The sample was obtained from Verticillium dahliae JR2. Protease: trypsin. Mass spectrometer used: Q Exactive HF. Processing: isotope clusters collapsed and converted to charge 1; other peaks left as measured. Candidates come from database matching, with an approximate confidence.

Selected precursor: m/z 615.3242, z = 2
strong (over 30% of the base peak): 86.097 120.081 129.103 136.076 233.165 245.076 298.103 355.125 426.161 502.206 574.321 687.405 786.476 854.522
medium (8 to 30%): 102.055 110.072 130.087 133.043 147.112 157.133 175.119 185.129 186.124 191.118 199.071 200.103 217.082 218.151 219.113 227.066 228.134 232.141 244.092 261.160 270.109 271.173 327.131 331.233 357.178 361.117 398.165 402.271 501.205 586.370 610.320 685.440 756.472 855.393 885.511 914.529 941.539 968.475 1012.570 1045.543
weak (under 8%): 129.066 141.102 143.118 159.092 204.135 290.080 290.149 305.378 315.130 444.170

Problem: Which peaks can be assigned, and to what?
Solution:
- y(1), 147.112
- y(2), 218.151
- y(3), 331.233
- y(4), 402.271
- y(6), 574.321
- y(7), 687.405
- y(8), 786.476
- y(10), 914.529
- b(2), 245.076
- b(5), 444.170
- y(1)-H2O, 129.103
- y(1)-NH3, 130.087
- b(2)-H2O, 227.066
- b(3)-H2O, 298.103
- b(4)-H2O, 355.125
- b(5)-H2O, 426.161
- a(1), 102.055
- a(2), 217.082
- internal-AG, 129.066
- internal-AL-CO, 157.133
- internal-AL, 185.129
- internal-AGA, 200.103
- internal-GAV, 228.134
- internal-DAG, 244.092
- internal-DAGA, 315.130
- internal-LGDA, 357.178
- imm(L/I), 86.097

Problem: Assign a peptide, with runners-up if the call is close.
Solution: {"EDAGAVLGDALAK": 0.99}

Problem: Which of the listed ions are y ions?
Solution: y1, y2, y3, y4, y6, y7, y8 and y10.

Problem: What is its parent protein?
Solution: hydroxyacid-oxoacid transhydrogenase (BJF96_g2745, A0A2J8CYB6), residues 423 to 435.

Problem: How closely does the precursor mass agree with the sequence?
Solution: The mass error is +3.2 ppm, as the calculated m/z is 615.3222.

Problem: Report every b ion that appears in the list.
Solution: b2 and b5.